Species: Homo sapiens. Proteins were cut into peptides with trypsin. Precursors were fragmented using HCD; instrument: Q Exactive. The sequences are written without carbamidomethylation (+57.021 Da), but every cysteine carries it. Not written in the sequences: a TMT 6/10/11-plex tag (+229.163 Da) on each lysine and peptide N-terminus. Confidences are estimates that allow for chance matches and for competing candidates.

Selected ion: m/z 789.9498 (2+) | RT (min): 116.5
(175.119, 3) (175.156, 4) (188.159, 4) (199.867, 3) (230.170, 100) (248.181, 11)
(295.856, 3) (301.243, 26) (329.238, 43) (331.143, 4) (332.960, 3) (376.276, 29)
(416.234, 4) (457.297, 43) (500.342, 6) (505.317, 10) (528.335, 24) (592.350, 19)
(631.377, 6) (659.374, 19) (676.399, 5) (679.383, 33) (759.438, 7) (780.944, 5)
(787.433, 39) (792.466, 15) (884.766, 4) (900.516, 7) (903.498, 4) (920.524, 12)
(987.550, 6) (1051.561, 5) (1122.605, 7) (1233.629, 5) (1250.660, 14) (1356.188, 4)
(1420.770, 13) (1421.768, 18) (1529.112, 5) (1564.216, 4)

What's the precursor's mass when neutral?
The calculation (m/z − 1.00728) × 2 returns 1577.885 Da.

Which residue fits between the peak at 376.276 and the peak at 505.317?
The step is 129.041; glutamate (E) has residue mass 129.043 and matches it.

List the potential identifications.
VQAMQISSEK (high, 99%)

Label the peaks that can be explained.
230.170 cleaved tag
301.243 a(1)+
329.238 b(1)+
331.143 internal QAM
376.276 y(1)+
457.297 b(2)+
500.342 a(3)+
505.317 y(2)+
528.335 b(3)+
592.350 y(3)+
631.377 a(4)+
659.374 b(4)+
679.383 y(4)+
759.438 a(5)+
780.944 precursor-H2O++
787.433 b(5)+
792.466 y(5)+
900.516 b(6)+
903.498 y(6)-NH3+
920.524 y(6)+
987.550 b(7)+
1051.561 y(7)+
1122.605 y(8)+
1233.629 y(9)-NH3+
1250.660 y(9)+

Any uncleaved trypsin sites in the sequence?
Zero missed sites.

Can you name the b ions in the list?
b1, b2, b3, b4, b5, b6 and b7.